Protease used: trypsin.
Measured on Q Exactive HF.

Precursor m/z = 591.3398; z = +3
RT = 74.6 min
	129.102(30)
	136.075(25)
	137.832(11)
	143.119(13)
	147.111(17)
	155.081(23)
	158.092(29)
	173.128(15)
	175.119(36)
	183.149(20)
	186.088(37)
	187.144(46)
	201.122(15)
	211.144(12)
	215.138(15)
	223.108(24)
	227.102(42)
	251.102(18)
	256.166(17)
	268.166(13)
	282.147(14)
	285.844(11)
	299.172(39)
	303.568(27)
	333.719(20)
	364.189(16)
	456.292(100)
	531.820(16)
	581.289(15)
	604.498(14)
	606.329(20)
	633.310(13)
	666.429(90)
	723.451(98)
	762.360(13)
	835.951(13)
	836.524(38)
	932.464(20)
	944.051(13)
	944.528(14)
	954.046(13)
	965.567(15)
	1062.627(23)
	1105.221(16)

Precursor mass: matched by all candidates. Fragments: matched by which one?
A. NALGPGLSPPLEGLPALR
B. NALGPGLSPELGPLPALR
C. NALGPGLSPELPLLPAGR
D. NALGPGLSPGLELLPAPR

B; NALGPGLSPELGPLPALR. b and y ion matches: 7 for A, 10 for B, 8 for C and 8 for D.

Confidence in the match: 99%
Interpreted peaks: GP internal 155.081 | a2 158.092 | LS-CO internal 173.128 | y1 175.119 | PL-CO internal 183.149 | b2 186.088 | LS internal 201.122 | PL internal 211.144 | PE internal 227.102 | LGP internal 268.166 | b3-NH3 282.147 | b3 299.172 | y6²⁺ 333.719 | y4 456.292 | y10²⁺ 531.820 | PGLSPE internal 581.289 | b7-NH3 606.329 | y6 666.429 | y7 723.451 | y9 965.567 | y10 1062.627